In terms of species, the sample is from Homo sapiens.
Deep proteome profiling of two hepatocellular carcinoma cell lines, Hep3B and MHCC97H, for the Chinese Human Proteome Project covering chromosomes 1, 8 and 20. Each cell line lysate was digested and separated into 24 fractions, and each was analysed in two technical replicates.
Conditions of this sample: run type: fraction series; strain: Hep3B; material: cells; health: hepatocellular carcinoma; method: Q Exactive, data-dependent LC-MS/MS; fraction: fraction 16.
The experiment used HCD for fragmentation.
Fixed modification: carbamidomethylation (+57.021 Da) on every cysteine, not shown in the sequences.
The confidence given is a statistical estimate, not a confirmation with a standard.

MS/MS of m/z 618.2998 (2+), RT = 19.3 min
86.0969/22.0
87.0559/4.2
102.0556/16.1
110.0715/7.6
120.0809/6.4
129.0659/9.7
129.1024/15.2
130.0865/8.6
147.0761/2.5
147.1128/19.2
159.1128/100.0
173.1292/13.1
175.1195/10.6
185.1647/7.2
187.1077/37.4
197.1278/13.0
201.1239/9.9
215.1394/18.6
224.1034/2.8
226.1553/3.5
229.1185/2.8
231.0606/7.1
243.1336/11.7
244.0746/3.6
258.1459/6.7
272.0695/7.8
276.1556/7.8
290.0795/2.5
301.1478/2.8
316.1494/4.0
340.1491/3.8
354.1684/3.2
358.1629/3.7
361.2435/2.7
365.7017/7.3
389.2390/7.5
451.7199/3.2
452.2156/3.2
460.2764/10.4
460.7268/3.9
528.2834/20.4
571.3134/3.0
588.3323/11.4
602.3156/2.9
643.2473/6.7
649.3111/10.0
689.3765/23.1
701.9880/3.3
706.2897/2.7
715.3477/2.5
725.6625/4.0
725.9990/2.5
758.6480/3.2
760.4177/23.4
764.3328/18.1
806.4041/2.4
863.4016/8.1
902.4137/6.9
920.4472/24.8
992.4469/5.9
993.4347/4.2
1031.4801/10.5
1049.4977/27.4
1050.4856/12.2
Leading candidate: SVECATQALEK
How sure: 99%
Modifications: only the fixed ones; Error: -1.1 ppm; Share of listed intensity explained: 66%; Backbone bonds with an ion: 9 of 10; Source protein: Dynein light chain 1, cytoplasmic (DYNLL1, P63167); Position in protein: 21-31; Neutral mass: 1234.585 Da
Identified fragments: 86.0969 = immonium L/I; 102.0556 = immonium E; 129.1024 = y1-H2O; 130.0865 = y1-NH3; 147.1128 = y1; 159.1128 = a2; 187.1077 = b2; 201.1239 = VE-CO internal; 215.1394 = LE-CO internal; 229.1185 = VE internal; 243.1336 = LE internal; 258.1459 = y2-H2O; 272.0695 = EC-H2O internal; 276.1556 = y2; 290.0795 = EC internal; 301.1478 = ATQ internal; 316.1494 = b3; 389.2390 = y3; 451.7199 = y8-H2O^2; 452.2156 = y8-NH3^2; 460.2764 = y4; 460.7268 = y8^2; 571.3134 = y5-NH3; 588.3323 = y5; 689.3765 = y6; 760.4177 = y7; 920.4472 = y8; 1031.4801 = y9-H2O; 1049.4977 = y9